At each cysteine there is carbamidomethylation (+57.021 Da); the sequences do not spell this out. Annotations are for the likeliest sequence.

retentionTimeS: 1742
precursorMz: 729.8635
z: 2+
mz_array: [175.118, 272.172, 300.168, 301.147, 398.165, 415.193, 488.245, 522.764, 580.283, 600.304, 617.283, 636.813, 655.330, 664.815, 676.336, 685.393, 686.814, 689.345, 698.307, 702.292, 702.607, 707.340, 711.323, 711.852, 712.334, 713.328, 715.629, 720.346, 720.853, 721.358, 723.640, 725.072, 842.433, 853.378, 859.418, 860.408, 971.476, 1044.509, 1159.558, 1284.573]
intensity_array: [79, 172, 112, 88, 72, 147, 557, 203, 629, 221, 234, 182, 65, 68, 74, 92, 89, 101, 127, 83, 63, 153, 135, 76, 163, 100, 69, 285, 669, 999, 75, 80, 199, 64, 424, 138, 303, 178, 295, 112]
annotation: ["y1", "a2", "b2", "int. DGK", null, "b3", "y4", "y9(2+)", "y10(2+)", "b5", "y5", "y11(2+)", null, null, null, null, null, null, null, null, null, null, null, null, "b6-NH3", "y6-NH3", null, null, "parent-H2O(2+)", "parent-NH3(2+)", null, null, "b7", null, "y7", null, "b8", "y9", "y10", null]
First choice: WLDGKEIEPSER
Posterior probability: 99%
Other contenders: none found
Molecular formula: C64H99N17O22; Precursor error: -1.8 ppm; Backbone bonds with an ion: 7 of 11

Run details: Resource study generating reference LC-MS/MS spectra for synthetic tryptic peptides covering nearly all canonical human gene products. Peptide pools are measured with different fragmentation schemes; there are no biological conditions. Sample conditions: run type: standard. Precursor fragmentation: HCD. Material: synthetic peptides.